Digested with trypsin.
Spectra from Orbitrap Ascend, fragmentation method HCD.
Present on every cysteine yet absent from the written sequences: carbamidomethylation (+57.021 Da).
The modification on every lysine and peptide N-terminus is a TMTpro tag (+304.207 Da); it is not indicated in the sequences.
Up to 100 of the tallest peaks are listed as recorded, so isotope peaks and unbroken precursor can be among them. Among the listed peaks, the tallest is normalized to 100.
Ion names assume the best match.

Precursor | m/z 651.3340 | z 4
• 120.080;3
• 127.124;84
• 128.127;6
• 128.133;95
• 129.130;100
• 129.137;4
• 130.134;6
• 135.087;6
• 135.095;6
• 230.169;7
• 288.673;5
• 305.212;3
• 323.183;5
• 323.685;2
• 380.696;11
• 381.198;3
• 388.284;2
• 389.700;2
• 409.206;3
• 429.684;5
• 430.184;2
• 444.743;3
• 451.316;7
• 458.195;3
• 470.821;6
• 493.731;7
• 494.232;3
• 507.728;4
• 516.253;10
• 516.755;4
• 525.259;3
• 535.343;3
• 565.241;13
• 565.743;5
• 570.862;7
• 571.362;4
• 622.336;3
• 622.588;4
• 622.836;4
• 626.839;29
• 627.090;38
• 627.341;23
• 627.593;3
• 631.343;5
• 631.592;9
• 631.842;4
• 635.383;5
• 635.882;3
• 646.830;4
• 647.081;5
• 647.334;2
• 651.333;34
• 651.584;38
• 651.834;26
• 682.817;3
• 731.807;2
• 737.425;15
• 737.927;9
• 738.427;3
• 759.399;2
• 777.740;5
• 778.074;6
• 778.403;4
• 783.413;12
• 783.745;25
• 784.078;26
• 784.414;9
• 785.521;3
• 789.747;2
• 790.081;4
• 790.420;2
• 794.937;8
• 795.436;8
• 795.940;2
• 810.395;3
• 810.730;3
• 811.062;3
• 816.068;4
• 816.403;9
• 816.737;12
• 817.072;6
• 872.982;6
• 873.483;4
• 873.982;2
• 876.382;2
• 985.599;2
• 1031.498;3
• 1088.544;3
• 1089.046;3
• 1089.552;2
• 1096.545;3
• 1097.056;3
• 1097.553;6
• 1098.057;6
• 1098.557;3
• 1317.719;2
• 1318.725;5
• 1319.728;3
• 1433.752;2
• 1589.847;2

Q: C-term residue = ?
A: It is lysine (K).

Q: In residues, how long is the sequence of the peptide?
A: Number of residues: 15.

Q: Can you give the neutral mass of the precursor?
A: 2601.307 Da, found by subtracting 1.00728 from the m/z and multiplying the difference by 4.

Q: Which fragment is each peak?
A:
reporter	129.130
reporter	128.133
reporter	127.124
precursor-H3PO4⁴⁺ iso1	627.090
precursor⁴⁺ iso1	651.584
precursor⁴⁺	651.333
precursor-H3PO4⁴⁺	626.839
precursor⁴⁺ iso2	651.834
precursor-H3PO4⁴⁺ iso2	627.341
y8²⁺	737.425
b7²⁺	565.241
b4-H3PO4²⁺	380.696
b7-H3PO4²⁺	516.253
y8²⁺ iso1	737.927
y9²⁺ iso1	795.436
y9²⁺	794.937
y1	451.316
y5²⁺	570.862
reporter	130.134
y3²⁺	470.821
reporter	128.127
y11²⁺	872.982
b7²⁺ iso1	565.743
b4²⁺	429.684
precursor-NH3⁴⁺	647.081
b3-H3PO4²⁺	323.183
b2²⁺	288.673
y6²⁺	635.383
precursor-H2O⁴⁺	646.830
reporter	129.137
b7-H3PO4²⁺ iso1	516.755
y11²⁺ iso1	873.483
y5²⁺ iso1	571.362
b6²⁺	507.728
imm(F)	120.080
b4-H3PO4²⁺ iso1	381.198
y6²⁺ iso1	635.882
b5-H3PO4²⁺	409.206
tag ion	305.212
y4²⁺	535.343
b5²⁺	458.195
precursor-H3PO4⁴⁺ iso3	627.593
y8²⁺ iso2	738.427
b7-H3PO4	1031.498
b10-H3PO4²⁺	682.817
y9²⁺ iso2	795.940
b10²⁺	731.807
b4²⁺ iso1	430.184
b3-H3PO4²⁺ iso1	323.685
precursor-NH3⁴⁺ iso1	647.334
y11²⁺ iso2	873.982

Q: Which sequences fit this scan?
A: {"RDS(+79.97)DGVDGFEAEGKK": "secure, 99%"}